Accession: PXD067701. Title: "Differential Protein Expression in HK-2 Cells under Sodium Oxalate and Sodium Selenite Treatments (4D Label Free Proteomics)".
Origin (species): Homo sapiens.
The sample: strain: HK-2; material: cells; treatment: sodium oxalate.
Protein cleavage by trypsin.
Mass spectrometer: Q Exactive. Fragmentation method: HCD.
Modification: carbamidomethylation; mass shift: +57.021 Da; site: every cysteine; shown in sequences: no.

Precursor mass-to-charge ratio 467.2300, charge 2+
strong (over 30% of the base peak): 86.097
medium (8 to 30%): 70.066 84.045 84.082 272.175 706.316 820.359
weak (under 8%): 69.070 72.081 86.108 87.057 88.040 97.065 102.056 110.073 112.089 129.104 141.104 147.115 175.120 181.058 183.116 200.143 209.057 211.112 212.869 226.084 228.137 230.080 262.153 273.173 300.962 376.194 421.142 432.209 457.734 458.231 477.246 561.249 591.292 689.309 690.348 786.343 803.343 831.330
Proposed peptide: INDNTNSR (confidence 0.99)
Elemental formula: C35H60N14O16 | Calculated mass: 932.4312 Da | Mass error: +15.3 ppm | Share of listed intensity explained: 62% | Cleavages seen: 7 of 7 | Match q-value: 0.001 | Source protein: Transmembrane emp24 domain-containing protein 2 (TMED2, Q15363) | Residues whose order the peaks leave open: none
Peak annotations: {"86.097": "imm. L/I", "87.057": "imm. N", "88.040": "imm. D", "112.089": "imm. R-NH3", "175.120": "y1", "200.143": "a2", "211.112": "b2-NH3", "228.137": "b2", "230.080": "internal-ND", "262.153": "y2", "376.194": "y3", "477.246": "y4", "591.292": "y5", "706.316": "y6", "803.343": "y7-NH3", "820.359": "y7"}